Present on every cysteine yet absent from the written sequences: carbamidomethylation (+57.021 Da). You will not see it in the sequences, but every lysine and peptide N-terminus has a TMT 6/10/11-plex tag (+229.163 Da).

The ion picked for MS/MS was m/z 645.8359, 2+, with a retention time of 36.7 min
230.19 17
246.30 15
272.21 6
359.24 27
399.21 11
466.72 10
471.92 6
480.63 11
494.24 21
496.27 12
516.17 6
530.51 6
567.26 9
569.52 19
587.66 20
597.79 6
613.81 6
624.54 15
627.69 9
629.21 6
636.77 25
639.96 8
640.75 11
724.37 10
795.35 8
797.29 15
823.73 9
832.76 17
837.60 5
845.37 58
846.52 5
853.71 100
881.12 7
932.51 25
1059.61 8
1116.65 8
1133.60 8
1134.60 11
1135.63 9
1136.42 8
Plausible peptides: {"EHATEYVGR": 0.99}
Modifications: only the fixed ones | Elemental formula: C53[13C]4H88N15[15N]O18 | Theoretical neutral mass: 1289.6567 Da | Mass error: +0.4 ppm | Source protein: Succinylglutamate desuccinylase / Aspartoacylase family protein (PAPYR_6486, A0ABQ8UKW6) | Organism: Paratrimastix pyriformis | Observed mass: 1289.657 Da
Peak labels: 494.24 (y4), 724.37 (y6 +TE), 795.35 (y7 +A), 932.51 (y8 +H), 466.72 (y8^2), 359.24 (b1 +E), 496.27 (b2 +H), 567.26 (b3 +A), 797.29 (b5 +TE), 399.21 (b5^2), 1059.61 (b7 +YV), 530.51 (b7^2), 1116.65 (b8 +G), 636.77 (p-18^2)

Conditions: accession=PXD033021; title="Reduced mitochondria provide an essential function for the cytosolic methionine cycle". In terms of species, the sample is from Paratrimastix pyriformis. Conditions of this sample: material: cells; tmt channels: differential centrifugation subcellular fractions (LOPIT). Protease used: trypsin. Instrument: Orbitrap Fusion (fragmentation by CID). Fragment m/z values are accurate only to about 0.5.